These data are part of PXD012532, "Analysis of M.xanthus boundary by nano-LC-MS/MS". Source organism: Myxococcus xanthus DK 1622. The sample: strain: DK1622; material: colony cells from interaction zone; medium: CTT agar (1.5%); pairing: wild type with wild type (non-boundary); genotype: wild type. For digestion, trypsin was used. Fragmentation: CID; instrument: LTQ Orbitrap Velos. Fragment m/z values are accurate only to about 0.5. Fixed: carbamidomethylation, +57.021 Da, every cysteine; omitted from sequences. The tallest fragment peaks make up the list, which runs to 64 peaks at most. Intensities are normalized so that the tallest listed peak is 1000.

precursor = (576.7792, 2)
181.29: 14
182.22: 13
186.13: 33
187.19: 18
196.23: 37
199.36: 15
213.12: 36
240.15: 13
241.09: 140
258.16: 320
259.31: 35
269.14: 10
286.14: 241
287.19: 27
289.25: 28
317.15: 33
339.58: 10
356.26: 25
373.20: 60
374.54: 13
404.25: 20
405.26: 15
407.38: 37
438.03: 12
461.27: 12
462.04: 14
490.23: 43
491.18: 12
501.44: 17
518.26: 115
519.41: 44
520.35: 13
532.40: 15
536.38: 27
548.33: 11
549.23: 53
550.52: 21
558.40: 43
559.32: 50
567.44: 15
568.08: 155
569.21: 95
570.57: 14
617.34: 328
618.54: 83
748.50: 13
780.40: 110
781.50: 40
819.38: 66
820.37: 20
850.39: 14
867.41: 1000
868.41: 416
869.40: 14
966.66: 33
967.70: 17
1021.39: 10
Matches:
1. WVSYPDMVR	confident
Elemental formula: C53H77N13O14S
Theoretical neutral mass: 1151.5434 Da
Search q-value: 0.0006
Source protein: Aminotransferase (MXAN_3386, Q1D6Z0)
Residues: 124-132
Termini: one end was not made by the enzyme
Peak assignments: 617.34 [y5], 780.40 [y6], 867.41 [y7], 286.14 [b2], 373.20 [b3], 536.38 [b4], 518.26 [b4-H2O], 258.16 [a2], 568.08 [prec-H2O^2], 519.41 [b4-H2O+i], 618.54 [y5+i], 781.50 [y6+i], 868.41 [y7+i]